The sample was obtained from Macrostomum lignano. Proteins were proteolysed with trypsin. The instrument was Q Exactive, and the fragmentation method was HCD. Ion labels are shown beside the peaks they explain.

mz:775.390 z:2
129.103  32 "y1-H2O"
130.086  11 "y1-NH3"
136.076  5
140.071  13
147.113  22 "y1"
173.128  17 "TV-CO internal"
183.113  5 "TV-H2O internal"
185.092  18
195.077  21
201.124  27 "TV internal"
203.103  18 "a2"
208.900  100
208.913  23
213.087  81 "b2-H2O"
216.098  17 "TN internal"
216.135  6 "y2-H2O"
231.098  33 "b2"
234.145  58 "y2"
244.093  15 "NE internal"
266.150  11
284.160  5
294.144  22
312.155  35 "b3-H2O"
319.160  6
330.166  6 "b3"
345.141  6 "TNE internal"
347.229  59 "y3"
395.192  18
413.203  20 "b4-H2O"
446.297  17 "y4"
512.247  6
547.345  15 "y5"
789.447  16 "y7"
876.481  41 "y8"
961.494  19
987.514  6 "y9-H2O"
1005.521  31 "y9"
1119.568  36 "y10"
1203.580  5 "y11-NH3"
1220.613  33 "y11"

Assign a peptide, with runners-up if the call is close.
ETVTNESNQTVLSK - 99%

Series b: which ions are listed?
b2 and b3.

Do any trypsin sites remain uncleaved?
None were missed.